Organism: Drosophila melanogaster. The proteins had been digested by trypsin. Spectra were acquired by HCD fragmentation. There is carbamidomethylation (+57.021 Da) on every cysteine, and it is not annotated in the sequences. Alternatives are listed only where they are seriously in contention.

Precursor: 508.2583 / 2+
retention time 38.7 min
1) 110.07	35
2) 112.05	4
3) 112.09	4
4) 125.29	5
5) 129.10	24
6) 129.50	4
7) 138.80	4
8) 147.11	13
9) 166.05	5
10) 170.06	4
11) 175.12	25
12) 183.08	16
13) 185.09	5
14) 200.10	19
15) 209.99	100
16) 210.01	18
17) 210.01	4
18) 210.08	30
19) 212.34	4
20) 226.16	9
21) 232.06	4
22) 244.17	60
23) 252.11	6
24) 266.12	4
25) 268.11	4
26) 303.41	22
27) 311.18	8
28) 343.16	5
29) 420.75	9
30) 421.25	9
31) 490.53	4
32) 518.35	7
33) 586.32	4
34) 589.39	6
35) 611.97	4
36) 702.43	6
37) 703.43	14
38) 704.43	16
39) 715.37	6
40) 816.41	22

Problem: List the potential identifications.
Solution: AQTEQVDPK 99%

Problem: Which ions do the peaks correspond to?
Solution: 244.17 y2, 129.10 y1-H2O, 816.41 y7, 200.10 b2, 183.08 b2-NH3, 147.11 y1, 226.16 y2-H2O, 715.37 y6, 343.16 internal QVD, 586.32 y5